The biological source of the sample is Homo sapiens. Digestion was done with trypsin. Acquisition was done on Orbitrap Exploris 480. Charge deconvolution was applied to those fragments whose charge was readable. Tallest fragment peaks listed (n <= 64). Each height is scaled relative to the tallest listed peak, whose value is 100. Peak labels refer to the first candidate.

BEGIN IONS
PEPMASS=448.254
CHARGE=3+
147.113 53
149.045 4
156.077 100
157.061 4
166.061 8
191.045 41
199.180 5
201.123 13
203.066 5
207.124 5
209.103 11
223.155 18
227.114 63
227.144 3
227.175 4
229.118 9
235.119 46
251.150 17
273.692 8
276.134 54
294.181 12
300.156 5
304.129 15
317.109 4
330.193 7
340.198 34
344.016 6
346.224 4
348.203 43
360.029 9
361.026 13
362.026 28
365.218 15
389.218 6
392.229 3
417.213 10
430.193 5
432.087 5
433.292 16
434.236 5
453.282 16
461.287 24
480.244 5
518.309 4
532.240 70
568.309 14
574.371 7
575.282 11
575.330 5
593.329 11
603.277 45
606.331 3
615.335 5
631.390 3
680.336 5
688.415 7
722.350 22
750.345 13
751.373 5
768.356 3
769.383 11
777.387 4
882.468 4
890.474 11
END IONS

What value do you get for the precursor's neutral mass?
1341.740 Da, found by subtracting 1.00728 from the m/z and multiplying the difference by 3.

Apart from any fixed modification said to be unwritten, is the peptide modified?
No, none.

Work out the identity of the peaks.
156.077: y1 +H
227.114: y2 +A
340.198: y3 +I
453.282: y4 +L
227.144: y4 2+
568.309: y5 +D
769.383: y8 +GGS
882.468: y9 +I
615.335: y12 2+ +PHI
348.203: b3 +LPH
461.287: b4 +I
574.371: b5 +I
631.390: b6 +G
688.415: b7 +G
890.474: b9 +SD
209.103: y2-H2O
751.373: y8-H2O
606.331: y12-H2O 2+
330.193: b3-H2O
433.292: a4
317.109: int GGSD
518.309: int PHIIG
575.330: int PHIIGG

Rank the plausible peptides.
LPHIIGGSDLIAH
Estimated probability: 99%
Runners-up: none found

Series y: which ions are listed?
y1, y2, y3, y4, y5, y8, y9 and y12.

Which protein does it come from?
Nibrin (NBN, O60934), residues 699 to 711.

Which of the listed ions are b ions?
b3, b4, b5, b6, b7 and b9.